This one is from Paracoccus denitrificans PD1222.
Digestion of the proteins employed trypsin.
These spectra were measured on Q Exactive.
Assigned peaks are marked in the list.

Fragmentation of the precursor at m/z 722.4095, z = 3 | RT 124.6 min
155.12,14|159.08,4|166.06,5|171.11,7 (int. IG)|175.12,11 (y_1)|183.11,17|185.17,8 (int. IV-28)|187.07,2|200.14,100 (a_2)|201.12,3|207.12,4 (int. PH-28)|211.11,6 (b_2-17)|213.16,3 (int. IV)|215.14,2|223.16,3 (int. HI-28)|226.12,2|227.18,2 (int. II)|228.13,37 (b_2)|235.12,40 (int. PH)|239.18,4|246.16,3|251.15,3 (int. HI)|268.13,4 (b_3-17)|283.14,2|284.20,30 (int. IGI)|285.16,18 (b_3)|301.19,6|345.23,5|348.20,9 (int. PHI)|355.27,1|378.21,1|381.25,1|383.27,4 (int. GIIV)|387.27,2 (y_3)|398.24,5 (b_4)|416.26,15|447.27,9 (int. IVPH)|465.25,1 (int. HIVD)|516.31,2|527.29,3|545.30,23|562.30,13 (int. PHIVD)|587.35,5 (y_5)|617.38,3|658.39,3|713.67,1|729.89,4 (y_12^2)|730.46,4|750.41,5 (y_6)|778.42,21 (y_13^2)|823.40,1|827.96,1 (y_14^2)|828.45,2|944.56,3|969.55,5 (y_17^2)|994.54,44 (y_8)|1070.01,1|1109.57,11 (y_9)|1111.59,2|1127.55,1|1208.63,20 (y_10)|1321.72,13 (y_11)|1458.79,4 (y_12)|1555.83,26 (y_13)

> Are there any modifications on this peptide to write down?
Nope.

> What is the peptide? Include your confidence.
{"NIGIIVPHIVDPFYAEIVR": "high"}

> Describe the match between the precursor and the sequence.
The m/z calculates to 722.4088, so the error is +1.0 ppm.